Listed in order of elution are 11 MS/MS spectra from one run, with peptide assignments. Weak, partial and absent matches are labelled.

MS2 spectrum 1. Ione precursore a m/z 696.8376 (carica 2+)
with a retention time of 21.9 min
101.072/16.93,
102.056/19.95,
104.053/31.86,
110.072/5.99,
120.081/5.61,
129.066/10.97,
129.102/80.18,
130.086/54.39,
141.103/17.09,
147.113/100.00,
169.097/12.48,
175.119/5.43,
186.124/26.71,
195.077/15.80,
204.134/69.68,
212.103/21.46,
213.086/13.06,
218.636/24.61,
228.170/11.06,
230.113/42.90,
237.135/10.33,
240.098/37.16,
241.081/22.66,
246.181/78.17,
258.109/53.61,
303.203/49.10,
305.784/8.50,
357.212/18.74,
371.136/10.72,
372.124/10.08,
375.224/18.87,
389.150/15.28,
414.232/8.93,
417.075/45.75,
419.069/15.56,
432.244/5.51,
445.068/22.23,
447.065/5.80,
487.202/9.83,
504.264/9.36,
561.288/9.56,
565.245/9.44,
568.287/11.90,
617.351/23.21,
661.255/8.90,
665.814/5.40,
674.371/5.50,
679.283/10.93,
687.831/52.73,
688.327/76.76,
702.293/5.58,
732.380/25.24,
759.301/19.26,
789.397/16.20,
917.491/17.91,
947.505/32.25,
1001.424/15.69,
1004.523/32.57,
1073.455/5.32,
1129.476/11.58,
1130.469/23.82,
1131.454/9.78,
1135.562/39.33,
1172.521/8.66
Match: QEMSK(cam)DLEEVK
P(correct): 45%
Next best: QEMSKD(cam)LEEVK - 25%
These differ only in where the modification sits.
Marked peaks, assuming the first:
  147.113 y1
  129.102 y1-H2O
  246.181 y2
  688.327 precursor-NH3^2+
  130.086 y1-NH3
  258.109 b2
  687.831 precursor-H2O^2+
  230.113 a2
  1135.562 y9
  240.098 b2-H2O
  1004.523 y8
  104.053 imm(M)
  732.380 y6
  1130.469 b9-NH3
  617.351 y5
  241.081 b2-NH3
  102.056 imm(E)
  759.301 b6-NH3
  375.224 y3
  357.212 y3-H2O
  917.491 y7
  101.072 a1
  1001.424 b8-NH3
  389.150 b3
  568.287 y9^2+
  1129.476 b9-H2O
  228.170 y2-H2O
  371.136 b3-H2O
  372.124 b3-NH3
  487.202 internal-DLEE
  565.245 b9-H2O^2+
  504.264 y4
  414.232 internal-K(cam)DL

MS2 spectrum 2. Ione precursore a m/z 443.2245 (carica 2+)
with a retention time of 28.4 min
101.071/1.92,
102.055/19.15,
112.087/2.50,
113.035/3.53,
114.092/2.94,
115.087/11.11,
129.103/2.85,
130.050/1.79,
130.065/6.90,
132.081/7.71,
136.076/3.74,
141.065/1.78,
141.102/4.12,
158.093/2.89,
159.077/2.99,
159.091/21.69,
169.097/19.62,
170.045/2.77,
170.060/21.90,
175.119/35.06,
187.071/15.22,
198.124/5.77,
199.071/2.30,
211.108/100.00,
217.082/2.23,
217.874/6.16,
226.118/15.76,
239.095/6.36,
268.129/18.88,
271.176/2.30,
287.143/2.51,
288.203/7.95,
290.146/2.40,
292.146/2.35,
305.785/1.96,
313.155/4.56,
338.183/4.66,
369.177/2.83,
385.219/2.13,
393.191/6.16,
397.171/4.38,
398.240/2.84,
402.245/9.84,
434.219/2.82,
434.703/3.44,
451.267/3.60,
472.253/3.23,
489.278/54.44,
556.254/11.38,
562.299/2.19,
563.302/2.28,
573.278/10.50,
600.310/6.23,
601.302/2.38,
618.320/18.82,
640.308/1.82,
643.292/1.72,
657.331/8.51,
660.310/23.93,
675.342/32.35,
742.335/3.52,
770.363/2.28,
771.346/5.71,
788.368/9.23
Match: LN(-nh3)GESNLR
P(correct): 75%
Marked peaks:
  211.108 b2
  489.278 y4
  175.119 y1
  675.342 y6
  102.055 imm(E)
  268.129 b3
  618.320 y5
  187.071 internal-GE
  402.245 y3
  657.331 y6-H2O
  288.203 y2
  600.310 y5-H2O
  397.171 b4
  472.253 y4-NH3
  159.077 internal-GE-CO
  158.093 y1-NH3
  369.177 a4
  434.219 precursor-H2O^2+
  112.087 imm(R-NH3)
  199.071 internal-ES-H2O
  271.176 y2-NH3
  217.082 internal-ES
  385.219 y3-NH3

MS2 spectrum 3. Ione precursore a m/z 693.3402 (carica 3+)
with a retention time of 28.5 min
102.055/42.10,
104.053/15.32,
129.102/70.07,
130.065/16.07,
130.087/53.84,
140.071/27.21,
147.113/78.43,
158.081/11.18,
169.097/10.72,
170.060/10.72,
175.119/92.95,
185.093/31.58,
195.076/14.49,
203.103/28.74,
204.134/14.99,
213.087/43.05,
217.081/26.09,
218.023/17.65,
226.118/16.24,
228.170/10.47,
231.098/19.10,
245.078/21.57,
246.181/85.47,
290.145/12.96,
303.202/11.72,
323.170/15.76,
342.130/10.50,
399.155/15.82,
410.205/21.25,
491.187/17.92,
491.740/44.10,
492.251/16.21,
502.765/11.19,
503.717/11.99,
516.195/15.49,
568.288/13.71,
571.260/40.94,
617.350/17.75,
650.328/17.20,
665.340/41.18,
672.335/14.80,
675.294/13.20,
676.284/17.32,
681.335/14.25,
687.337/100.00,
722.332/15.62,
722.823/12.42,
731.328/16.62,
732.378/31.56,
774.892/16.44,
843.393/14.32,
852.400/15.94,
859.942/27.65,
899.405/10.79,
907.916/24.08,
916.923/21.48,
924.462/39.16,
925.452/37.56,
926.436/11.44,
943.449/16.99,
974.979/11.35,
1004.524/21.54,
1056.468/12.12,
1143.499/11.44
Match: ETEGLRQEMSK(cam)DLEEVK
P(correct): 70%
Marked peaks:
  687.337 precursor-H2O^3+
  246.181 y2
  147.113 y1
  129.102 y1-H2O
  130.087 y1-NH3
  213.087 b2-H2O
  102.055 a1
  924.462 y15^2+
  732.378 y6
  203.103 a2
  859.942 y14^2+
  907.916 b15-H2O^2+
  1004.524 y8
  916.923 b15^2+
  231.098 b2
  617.350 y5
  650.328 y16^3+
  943.449 b8
  774.892 y12^2+
  852.400 b14^2+
  399.155 b4-H2O
  722.332 b12-H2O^2+
  104.053 imm(M)
  843.393 b14-H2O^2+
  568.288 y9^2+
  722.823 b12-NH3^2+
  974.979 y16^2+
  502.765 y8^2+
  342.130 b3-H2O
  228.170 y2-H2O

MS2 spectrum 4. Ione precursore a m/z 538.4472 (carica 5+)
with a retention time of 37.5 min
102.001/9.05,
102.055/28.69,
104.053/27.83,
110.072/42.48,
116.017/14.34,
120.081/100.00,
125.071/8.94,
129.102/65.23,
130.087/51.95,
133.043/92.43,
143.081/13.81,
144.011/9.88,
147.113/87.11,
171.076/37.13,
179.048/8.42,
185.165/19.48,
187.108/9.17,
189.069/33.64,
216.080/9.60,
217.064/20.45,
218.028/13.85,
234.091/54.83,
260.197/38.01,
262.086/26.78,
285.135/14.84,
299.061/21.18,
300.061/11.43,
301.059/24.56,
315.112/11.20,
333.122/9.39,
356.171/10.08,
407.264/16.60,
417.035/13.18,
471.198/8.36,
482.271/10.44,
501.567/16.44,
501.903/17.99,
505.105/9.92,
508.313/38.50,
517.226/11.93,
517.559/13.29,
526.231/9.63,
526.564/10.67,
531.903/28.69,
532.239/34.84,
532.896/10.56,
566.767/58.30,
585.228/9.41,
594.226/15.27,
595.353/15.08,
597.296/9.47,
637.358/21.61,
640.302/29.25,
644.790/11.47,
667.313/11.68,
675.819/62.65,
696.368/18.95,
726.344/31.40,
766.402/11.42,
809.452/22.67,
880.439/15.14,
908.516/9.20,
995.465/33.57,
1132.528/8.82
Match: no confident match

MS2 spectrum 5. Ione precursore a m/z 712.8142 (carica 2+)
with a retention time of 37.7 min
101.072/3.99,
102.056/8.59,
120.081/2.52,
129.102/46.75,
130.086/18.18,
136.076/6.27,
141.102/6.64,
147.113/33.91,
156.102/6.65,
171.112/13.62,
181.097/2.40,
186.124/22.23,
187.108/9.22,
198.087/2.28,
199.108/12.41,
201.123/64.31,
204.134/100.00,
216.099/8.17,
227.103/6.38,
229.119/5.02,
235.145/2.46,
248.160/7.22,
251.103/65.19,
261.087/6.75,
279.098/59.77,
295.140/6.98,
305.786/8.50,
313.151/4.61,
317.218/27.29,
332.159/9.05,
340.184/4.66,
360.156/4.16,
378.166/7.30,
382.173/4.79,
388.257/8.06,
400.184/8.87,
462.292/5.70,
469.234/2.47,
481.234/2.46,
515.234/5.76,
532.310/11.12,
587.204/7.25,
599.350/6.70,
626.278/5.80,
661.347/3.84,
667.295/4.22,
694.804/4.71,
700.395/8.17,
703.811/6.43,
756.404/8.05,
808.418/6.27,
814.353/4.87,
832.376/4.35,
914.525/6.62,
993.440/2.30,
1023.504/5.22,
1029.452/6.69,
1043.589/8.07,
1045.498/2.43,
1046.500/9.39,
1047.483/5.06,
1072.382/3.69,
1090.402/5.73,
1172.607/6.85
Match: no reliable match

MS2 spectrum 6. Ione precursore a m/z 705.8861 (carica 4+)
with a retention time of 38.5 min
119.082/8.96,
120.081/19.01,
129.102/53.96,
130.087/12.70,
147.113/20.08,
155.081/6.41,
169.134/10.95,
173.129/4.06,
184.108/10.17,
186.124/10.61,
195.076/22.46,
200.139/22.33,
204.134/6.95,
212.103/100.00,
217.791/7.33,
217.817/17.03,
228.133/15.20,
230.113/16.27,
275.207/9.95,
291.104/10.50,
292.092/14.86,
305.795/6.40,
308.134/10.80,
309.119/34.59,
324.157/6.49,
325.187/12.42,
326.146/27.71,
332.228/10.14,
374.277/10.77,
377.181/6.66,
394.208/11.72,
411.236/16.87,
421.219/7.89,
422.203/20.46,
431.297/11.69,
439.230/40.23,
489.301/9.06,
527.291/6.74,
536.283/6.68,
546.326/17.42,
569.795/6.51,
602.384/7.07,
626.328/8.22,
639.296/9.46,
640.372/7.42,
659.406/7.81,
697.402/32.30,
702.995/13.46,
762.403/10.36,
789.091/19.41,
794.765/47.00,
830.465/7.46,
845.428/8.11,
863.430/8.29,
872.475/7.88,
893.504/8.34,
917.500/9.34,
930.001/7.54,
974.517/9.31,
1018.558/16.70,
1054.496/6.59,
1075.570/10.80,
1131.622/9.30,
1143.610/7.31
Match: NPNLPPETVDSLK(cam)NILTSNNIDVKK
P(correct): 45%
Next best: NPNLPPETVD(cam)SLKNILTSNNIDVKK - 20%
These differ only in where the modification sits.
Marked peaks, assuming the first:
  212.103 b2
  129.102 y1-H2O
  794.765 y21^3+
  439.230 b4
  309.119 b3-NH3
  326.146 b3
  195.076 b2-NH3
  200.139 internal-NL-CO
  422.203 b4-NH3
  147.113 y1
  411.236 a4
  1018.558 y9
  228.133 internal-NL
  130.087 y1-NH3
  325.187 internal-PNL
  308.134 b3-H2O
  374.277 y3
  762.403 y20^3+
  184.108 a2
  275.207 y2
  639.296 internal-PPETVD
  917.500 y8
  1131.622 y10
  489.301 y4
  863.430 b8
  845.428 b15^2+
  421.219 b4-H2O
  930.001 y16^2+
  830.465 y7
  602.384 y5
  536.283 b5
  324.157 internal-PPE

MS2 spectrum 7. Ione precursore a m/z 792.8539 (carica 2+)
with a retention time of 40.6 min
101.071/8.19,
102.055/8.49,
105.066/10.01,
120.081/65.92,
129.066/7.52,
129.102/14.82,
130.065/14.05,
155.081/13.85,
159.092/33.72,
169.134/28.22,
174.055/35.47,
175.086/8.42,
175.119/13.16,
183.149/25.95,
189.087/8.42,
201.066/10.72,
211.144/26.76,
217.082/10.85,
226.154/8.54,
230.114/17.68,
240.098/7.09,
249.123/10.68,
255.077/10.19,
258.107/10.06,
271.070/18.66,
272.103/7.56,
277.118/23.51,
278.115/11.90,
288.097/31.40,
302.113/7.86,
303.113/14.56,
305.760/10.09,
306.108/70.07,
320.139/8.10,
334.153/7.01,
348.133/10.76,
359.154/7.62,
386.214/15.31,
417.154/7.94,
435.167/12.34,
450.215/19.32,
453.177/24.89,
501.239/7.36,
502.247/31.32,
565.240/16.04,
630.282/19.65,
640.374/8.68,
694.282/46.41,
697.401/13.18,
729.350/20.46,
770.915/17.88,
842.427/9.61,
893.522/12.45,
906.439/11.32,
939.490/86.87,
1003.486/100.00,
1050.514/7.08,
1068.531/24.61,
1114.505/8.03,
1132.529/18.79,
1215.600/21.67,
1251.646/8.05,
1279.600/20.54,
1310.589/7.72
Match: SW(diox)FEPLVEDM(ox)QR
P(correct): 90%
Theoretical neutral mass: 1583.6926 Da; Mass error: +0.4 ppm; Organism: Homo sapiens
Marked peaks:
  1003.486 y8
  939.490 y8-CH4SO
  306.108 b2
  120.081 imm(F)
  694.282 y5
  159.092 imm(W)
  288.097 b2-H2O
  502.247 y8^2+
  211.144 internal-PL
  183.149 internal-PL-CO
  453.177 b3
  1068.531 y9-CH4SO
  277.118 internal-FE
  1215.600 y10-CH4SO
  1279.600 y10
  729.350 y6-CH4SO
  630.282 y5-CH4SO
  450.215 y3
  1132.529 y9
  565.240 y4
  386.214 y3-CH4SO
  175.119 y1
  435.167 b3-H2O
  278.115 a2
  906.439 y7
  249.123 internal-FE-CO
  102.055 imm(E)
  101.071 imm(Q)
  501.239 y4-CH4SO

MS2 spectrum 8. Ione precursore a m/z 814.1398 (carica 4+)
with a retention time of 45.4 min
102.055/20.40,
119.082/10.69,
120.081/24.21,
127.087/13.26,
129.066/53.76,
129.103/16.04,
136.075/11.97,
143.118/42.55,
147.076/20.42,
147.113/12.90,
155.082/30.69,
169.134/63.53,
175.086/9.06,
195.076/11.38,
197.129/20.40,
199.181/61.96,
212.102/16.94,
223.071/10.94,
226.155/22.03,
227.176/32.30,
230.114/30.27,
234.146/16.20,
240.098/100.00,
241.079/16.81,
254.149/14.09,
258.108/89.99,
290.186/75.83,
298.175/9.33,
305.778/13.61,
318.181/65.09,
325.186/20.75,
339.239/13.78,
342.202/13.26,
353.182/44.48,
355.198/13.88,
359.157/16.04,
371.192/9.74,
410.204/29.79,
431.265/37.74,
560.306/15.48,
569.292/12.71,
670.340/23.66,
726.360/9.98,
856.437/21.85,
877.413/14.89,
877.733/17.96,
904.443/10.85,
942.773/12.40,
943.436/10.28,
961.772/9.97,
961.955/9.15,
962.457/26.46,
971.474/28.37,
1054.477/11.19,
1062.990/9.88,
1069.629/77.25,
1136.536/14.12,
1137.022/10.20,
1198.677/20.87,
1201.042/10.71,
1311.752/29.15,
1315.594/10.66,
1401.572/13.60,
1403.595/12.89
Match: EQLGPVTQEFW(ox)DNLEKETEGLRQEM(ox)SK
P(correct): 40%
Marked peaks:
  240.098 b2-H2O
  258.108 b2
  353.182 b3-H2O
  230.114 a2
  410.204 b4-H2O
  120.081 imm(F)
  102.055 a1
  241.079 b2-NH3
  234.146 y2
  129.103 y1-H2O
  359.157 internal-TQE
  877.413 y21^3+
  1136.536 y18^2+
  254.149 internal-GPV
  355.198 internal-GPVT
  147.113 y1
  942.773 y23^3+
  1054.477 y17-NH3^2+
  904.443 y15^2+
  1201.042 y19^2+
  1315.594 y21^2+
  1137.022 b19-NH3^2+
  726.360 y12^2+
  961.772 y24^3+
  1062.990 y17^2+
  371.192 b3
  298.175 internal-PVT
  961.955 y16^2+

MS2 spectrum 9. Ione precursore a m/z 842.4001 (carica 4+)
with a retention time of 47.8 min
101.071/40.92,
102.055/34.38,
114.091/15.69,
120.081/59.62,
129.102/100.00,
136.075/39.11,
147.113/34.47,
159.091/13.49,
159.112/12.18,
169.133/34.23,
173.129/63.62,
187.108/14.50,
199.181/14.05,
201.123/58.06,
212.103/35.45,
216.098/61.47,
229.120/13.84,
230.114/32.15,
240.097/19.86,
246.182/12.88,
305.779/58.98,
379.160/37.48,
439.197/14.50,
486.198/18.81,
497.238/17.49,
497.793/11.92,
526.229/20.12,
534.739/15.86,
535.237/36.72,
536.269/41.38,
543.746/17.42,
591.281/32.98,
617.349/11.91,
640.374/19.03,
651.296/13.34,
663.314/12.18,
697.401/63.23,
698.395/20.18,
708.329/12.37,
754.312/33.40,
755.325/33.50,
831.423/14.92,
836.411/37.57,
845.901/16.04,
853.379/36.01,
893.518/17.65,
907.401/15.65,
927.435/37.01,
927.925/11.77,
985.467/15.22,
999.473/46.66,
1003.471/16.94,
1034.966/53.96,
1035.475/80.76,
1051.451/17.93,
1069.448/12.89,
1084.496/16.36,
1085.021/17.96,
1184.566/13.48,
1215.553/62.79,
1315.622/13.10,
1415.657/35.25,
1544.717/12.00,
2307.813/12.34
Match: QAK(cam)EPC(cam)VESLVSQYFQTVTDYGKDLM(ox)EK
P(correct): 35%
Next best: QAKE(cam)PC(cam)VESLVSQYFQTVTDYGKDLM(ox)EK - 25%; (cam)-QAKEPC(cam)VESLVSQYFQTVTDYGKDLM(ox)EK - 5%
These differ only in where the modification sits.
Marked peaks, assuming the first:
  129.102 y1-H2O
  1035.475 y17^2+ isotope
  173.129 internal-SL-CO
  1215.553 y10
  216.098 internal-SQ
  120.081 imm(F)
  201.123 internal-SL
  1034.966 y17^2+
  999.473 b8
  536.269 y4
  101.071 a1
  136.075 imm(Y)
  836.411 y7
  379.160 internal-SQY
  927.435 y15^2+
  535.237 b9-NH3^2+
  853.379 b7-NH3
  212.103 y3^2+
  1415.657 y12
  147.113 y1
  102.055 imm(E)
  754.312 b6-NH3
  591.281 b10-H2O^2+
  230.114 internal-QT
  526.229 internal-SQYF
  486.198 internal-EPC(cam)V
  497.238 b4-NH3
  543.746 b9^2+
  1084.496 y18^2+
  845.901 y14^2+
  534.739 b9-H2O^2+
  187.108 internal-VS
  439.197 internal-QYF
  229.120 internal-VE
  1184.566 b20^2+
  651.296 y5
  1069.448 b9-NH3
  708.329 y12^2+
  159.112 internal-VS-CO

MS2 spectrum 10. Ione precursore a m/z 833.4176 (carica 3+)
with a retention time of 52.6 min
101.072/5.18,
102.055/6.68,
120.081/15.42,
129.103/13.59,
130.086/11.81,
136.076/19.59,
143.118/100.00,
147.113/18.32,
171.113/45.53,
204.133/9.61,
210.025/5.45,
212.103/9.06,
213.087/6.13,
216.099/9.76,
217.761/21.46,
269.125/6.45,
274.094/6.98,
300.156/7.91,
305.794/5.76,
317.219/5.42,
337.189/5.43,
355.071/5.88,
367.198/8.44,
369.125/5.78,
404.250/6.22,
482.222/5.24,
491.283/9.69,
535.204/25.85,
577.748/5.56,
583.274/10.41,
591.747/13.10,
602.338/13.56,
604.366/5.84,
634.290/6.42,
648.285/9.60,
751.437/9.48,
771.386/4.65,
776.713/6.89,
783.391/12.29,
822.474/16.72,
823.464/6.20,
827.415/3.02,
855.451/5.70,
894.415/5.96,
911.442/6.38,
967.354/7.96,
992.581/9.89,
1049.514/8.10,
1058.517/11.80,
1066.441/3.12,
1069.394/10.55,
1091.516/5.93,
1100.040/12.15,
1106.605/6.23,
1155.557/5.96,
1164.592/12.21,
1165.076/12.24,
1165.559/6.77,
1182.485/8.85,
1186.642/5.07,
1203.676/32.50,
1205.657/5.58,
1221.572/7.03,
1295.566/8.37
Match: GIETGSEDLEILPNGLAFISSGLK, carrying a potassium ion in place of a proton (+37.956 Da) at an undetermined site
P(correct): 90%
Organism: Homo sapiens
Marked peaks:
  143.118 a2
  171.113 b2
  1203.676 y12
  147.113 y1
  822.474 y8
  120.081 imm(F)
  129.103 y1-H2O
  602.338 y12^2+
  1164.592 y22^2+
  1100.040 y21^2+
  130.086 y1-NH3
  1069.394 b10
  992.581 y10
  491.283 y5
  751.437 y7
  212.103 internal-PN
  1182.485 b11
  1295.566 b12
  1049.514 y20^2+
  300.156 b3
  776.713 y22^3+
  102.055 imm(E)
  269.125 internal-PNG
  1106.605 y11
  404.250 y4
  1155.557 y22-H2O^2+
  604.366 y6
  855.451 y16^2+
  317.219 y3
  1186.642 y12-NH3
  827.415 precursor-H2O^3+

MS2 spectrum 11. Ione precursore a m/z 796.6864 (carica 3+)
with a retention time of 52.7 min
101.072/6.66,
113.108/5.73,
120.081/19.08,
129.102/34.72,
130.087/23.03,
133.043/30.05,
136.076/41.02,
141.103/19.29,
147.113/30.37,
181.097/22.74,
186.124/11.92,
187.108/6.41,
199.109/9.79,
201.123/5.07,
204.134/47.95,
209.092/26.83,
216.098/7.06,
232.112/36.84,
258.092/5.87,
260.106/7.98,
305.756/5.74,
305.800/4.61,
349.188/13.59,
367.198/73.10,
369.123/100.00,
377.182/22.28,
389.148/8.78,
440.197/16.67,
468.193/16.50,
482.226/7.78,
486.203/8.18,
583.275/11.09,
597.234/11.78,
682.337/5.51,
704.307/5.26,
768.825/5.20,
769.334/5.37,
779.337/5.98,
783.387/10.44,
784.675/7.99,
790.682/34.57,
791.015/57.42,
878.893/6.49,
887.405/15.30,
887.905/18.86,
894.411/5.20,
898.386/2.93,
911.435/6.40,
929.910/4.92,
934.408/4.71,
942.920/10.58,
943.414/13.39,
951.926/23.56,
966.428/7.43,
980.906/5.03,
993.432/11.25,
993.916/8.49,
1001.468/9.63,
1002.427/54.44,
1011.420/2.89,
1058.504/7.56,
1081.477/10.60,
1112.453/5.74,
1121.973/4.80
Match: no reliable match

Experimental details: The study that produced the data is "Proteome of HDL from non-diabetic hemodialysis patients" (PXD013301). The sample analysed here came from Homo sapiens. The study characterises the protein composition of HDL particles isolated from plasma of non-diabetic hemodialysis patients and compares it with HDL from healthy potential kidney donors. Label-free quantification identifies HDL proteins that are more or less abundant in hemodialysis patients. The protease used was trypsin. Acquired on Q Exactive.